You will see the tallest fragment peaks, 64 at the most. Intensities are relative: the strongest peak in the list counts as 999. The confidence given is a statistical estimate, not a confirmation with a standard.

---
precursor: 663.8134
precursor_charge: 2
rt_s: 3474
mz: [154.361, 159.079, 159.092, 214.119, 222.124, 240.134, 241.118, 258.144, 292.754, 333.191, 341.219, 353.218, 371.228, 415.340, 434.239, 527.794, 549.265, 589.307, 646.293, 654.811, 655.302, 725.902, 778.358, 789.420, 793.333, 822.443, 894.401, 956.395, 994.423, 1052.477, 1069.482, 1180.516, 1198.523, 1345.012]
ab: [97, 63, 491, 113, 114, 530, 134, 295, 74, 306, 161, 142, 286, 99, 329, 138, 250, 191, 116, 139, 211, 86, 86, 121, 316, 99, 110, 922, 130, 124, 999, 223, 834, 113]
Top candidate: KEIYEDDTWK (99%)
Mods: none | Formula: C60H87N13O21 | Theoretical neutral mass: 1325.6139 Da | Intensity explained: 78% | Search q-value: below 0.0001 | Protein match: Sulfide dehydrogenase, flavoprotein subunit (fccB', O66600) | Location: 388-397 | Protein's organism: Aquifex aeolicus | Neutral mass: 1325.612 Da | Order not shown by the fragments: E5-D6
Interpreted peaks: 1069.482: y8, 956.395: y7, 1198.523: y9, 240.134: b2-H2O, 159.092: imm. W, 434.239: y3, 793.333: y6, 333.191: y2, 258.144: b2, 371.228: b3, 549.265: y4, 1180.516: b9, 655.302: precursor-NH3++, 353.218: b3-H2O, 654.811: precursor-H2O++, 241.118: b2-NH3, 994.423: b8, 778.358: b6

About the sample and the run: The sample derives from Aquifex aeolicus. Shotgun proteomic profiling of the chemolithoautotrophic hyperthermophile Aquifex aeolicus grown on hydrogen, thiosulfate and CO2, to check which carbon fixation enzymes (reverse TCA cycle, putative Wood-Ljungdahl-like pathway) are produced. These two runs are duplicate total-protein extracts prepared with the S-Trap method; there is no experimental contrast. Sample conditions: strain: VF5; material: cells; medium: SME mineral medium with H2/CO2 and thiosulfate; time: late exponential phase; extract: soluble fraction. Enzyme used for proteolysis: trypsin. Note that the data were acquired on Q Exactive with HCD fragmentation.